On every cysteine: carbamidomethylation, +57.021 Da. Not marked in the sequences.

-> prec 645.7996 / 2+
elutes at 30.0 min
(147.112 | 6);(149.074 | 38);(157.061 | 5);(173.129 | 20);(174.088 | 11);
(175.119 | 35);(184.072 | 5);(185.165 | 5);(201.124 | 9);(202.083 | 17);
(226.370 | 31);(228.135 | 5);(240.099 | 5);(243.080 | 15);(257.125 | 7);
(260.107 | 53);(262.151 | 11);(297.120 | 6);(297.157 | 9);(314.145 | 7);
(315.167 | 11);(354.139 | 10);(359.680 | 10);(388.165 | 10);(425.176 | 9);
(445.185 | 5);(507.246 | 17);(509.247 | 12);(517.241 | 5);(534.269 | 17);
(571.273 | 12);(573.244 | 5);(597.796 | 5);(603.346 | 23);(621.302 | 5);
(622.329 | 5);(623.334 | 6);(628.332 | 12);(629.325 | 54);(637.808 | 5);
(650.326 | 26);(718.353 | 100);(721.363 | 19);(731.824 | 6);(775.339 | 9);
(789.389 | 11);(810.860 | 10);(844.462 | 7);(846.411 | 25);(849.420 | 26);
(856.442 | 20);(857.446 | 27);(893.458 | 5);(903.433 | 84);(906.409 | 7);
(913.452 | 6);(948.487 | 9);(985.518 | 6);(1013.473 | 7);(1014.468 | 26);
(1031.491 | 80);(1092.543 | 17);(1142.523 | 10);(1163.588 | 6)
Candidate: MQQGGAPSPFDR [99%]
Modifications: none
Formula: C54H83N17O18S
Monoisotopic mass: 1289.5823 Da
Backbone bonds with an ion: 8 of 11
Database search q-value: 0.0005
Protein match: ATP-dependent 6-phosphofructokinase, platelet type (PFKP, Q01813)
Location: 672-683
Observed mass: 1289.585 Da
Residues whose order the peaks leave open: M1-Q2, P9-D11
Fragment matches:
m/z 175.119: y1 +R
m/z 534.269: y4 +PFD
m/z 621.302: y5 +S
m/z 718.353: y6 +P
m/z 359.680: y6^2
m/z 789.389: y7 +A
m/z 846.411: y8 +G
m/z 903.433: y9 +G
m/z 1031.491: y10 +Q
m/z 260.107: b2 +MQ
m/z 388.165: b3 +Q
m/z 445.185: b4 +G
m/z 573.244: b6 +GA
m/z 517.241: y4-NH3
m/z 1013.473: y10-H2O
m/z 1014.468: y10-NH3
m/z 507.246: y10-H2O^2
m/z 1142.523: y11-NH3
m/z 571.273: y11-H2O^2
m/z 243.080: b2-NH3
m/z 257.125: int(QQ)
m/z 314.145: int(QQG)

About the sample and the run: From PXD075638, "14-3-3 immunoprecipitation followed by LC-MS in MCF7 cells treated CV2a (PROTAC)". Sample source (organism): Homo sapiens. Recorded for this sample: strain: MCF7; material: cells; extract: pan-14-3-3 immunoprecipitation. The proteins were cleaved with trypsin. Spectra were acquired by HCD fragmentation; the instrument was Orbitrap Exploris 480.